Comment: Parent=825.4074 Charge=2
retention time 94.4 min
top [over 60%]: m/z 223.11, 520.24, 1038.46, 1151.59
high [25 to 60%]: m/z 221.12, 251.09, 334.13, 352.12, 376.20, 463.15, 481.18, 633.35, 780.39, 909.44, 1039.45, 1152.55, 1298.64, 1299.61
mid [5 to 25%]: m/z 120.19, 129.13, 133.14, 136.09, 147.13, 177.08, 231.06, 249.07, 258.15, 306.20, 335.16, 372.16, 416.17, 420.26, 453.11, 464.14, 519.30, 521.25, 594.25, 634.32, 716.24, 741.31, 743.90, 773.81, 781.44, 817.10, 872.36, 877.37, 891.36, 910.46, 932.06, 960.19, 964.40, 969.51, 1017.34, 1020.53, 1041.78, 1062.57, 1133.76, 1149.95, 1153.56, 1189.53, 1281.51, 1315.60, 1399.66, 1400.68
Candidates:
- SYTFLEEFLGSTQK (99%)
Modified residues: none
Precursor error: +1.1 ppm
Intensity explained: 75%
Cleavages seen: 11 of 13
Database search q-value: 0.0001
Precursor neutral mass: 1648.800 Da
Order taken from the database: S1-Y2, T12-Q13
Identified fragments: 223.11 is a2, 1038.46 is y9, 520.24 is y5, 1151.59 is y10, 334.13 is b3-18, 1039.45 is y9 M+1, 251.09 is b2, 909.44 is y8, 780.39 is y7, 1152.55 is y10 M+1, 352.12 is b3, 633.35 is y6, 1298.64 is y11, 463.15 is y4, 481.18 is b4-18, 1299.61 is y11 M+1, 376.20 is y3, 129.13 is y1-18, 1399.66 is y12, 910.46 is y8 M+1, 258.15 is y2-17, 781.44 is y7 M+1, 1020.53 is y9-18, 521.25 is y5 M+1, 634.32 is y6 M+1, 147.13 is y1, 594.25 is b5-18, 1017.34 is b8, 136.09 is immonium Y, 120.19 is immonium F, 891.36 is y8-18, 464.14 is y4 M+1, 1281.51 is y11-17, 741.31 is b6

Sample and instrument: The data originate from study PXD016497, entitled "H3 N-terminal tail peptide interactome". Sample from Xenopus laevis. For digestion, trypsin was used. Fragmentation by HCD; spectra measured on Orbitrap Fusion. Fragment m/z values are accurate only to about 0.5.